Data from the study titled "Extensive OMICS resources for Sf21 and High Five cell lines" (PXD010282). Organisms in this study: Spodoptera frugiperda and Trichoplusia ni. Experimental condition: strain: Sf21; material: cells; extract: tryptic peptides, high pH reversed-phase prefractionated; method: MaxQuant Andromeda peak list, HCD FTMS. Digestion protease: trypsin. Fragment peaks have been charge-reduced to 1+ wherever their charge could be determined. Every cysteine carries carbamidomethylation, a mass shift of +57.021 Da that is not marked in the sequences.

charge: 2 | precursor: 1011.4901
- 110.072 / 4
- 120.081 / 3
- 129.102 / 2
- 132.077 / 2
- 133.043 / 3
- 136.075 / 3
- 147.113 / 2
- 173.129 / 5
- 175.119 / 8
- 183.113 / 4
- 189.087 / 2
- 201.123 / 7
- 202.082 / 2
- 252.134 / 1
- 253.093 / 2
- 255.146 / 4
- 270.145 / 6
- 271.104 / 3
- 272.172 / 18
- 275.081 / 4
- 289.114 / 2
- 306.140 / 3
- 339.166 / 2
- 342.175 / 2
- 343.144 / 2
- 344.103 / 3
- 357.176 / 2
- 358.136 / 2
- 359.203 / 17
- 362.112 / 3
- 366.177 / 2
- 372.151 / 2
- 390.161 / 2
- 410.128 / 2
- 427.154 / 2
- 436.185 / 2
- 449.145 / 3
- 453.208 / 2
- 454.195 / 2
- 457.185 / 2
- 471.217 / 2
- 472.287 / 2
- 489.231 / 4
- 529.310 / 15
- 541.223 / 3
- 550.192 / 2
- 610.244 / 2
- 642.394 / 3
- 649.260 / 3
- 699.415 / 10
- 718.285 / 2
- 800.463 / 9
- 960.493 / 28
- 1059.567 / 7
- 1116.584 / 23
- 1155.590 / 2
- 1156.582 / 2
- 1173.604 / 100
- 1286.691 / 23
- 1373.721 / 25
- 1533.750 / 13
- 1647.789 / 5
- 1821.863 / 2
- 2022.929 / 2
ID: VTSSNCSIGGVCTGLGLSPR
How sure: confident, 99%
Mods: only the fixed ones; Calculated mass: 2020.9670 Da; Bond coverage: 17 of 19; Neutral mass: 2020.966 Da; Cleavage: one end was not made by the enzyme; Order not shown by the fragments: V1-T2
Matched peaks: {"133.043": "imm(C(cam))", "173.129": "a2", "175.119": "y1", "183.113": "b2-H2O", "189.087": "int TS", "201.123": "b2", "202.082": "int SN", "255.146": "y2-NH3", "270.145": "b3-H2O", "271.104": "int SSN-H2O", "272.172": "y2", "275.081": "int NC", "289.114": "int SSN", "342.175": "y3-NH3", "344.103": "int SNC-H2O", "357.176": "b4-H2O", "359.203": "y3", "362.112": "int SNC", "390.161": "int TSSN", "449.145": "int SSNC", "471.217": "b5-H2O", "472.287": "y4", "489.231": "b5", "529.310": "y5", "642.394": "y6", "649.260": "b6", "699.415": "y7", "718.285": "b7-H2O", "800.463": "y8", "960.493": "y9", "1059.567": "y10", "1116.584": "y11", "1155.590": "y12-H2O", "1156.582": "y12-NH3", "1173.604": "y12", "1286.691": "y13", "1373.721": "y14", "1533.750": "y15", "1647.789": "y16", "1821.863": "y18"}